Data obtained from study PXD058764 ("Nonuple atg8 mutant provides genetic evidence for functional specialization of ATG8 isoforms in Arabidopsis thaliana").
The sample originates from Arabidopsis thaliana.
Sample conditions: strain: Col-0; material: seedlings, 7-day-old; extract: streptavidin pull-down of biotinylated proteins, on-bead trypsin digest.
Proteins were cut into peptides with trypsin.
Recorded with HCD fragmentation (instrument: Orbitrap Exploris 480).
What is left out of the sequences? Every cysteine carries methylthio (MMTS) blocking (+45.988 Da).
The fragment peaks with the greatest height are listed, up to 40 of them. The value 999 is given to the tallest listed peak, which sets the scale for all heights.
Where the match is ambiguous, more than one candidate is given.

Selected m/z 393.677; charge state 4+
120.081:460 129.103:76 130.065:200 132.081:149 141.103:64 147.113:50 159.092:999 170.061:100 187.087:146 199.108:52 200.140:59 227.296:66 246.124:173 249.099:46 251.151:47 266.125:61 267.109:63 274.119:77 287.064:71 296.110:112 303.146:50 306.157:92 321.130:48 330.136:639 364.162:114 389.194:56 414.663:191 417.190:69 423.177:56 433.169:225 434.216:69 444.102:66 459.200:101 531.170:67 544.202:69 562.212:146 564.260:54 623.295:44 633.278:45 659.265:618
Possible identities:
- NIHQFSWPEHCK, almost certain, 99%
Modified residues: only the fixed ones
Calculated monoisotopic mass: 1570.6809 Da
Bond coverage: 6 of 11
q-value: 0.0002
From protein: Sucrose-phosphate synthase 1 (SPS1, Q94BT0)
Stretches of unproven order: N1-S6
Fragment matches: 120.081 is immonium F | 129.103 is y1-18 | 147.113 is y1 | 159.092 is immonium W | 200.140 is a2 | 246.124 is internal SW-28 | 249.099 is internal EH-18 | 251.151 is internal IH | 266.125 is internal HQ | 267.109 is internal EH | 274.119 is internal SW | 287.064 is internal HC | 296.110 is y2 | 321.130 is y5-18^2 | 330.136 is y5^2 | 364.162 is internal PEH | 414.663 is y6-17^2 | 423.177 is y6^2 | 433.169 is y3 | 544.202 is y4-18 | 562.212 is y4 | 623.295 is b5-17 | 659.265 is y5